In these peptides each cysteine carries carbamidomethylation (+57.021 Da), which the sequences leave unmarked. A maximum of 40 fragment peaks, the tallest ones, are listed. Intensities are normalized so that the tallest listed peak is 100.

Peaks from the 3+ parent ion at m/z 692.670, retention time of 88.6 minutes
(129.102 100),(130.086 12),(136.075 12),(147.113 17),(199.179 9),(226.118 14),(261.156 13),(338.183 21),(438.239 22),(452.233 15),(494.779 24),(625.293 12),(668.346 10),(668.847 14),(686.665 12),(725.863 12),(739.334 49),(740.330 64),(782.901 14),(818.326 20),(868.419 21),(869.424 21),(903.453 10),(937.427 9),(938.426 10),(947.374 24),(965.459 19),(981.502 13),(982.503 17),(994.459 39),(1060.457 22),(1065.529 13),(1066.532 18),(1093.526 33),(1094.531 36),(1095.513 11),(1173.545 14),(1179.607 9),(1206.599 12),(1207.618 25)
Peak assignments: {"136.075": "imm. Y", "338.183": "y2", "452.233": "b8^2", "686.665": "prec-18^3", "818.326": "y6", "903.453": "b8", "937.427": "y15-17^2", "947.374": "y7", "965.459": "y16-18^2", "1060.457": "y8", "1173.545": "y9"}
Peptide matches:
  KGTM[+15.9949]KDP[+15.9949]IIIESYDDYR | doubtful

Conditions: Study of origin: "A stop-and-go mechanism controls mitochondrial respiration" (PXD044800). Source species: Saccharomyces cerevisiae. Conditions of this sample: material: mitochondria. Digestion of the proteins employed trypsin. Measured on Orbitrap Exploris 480.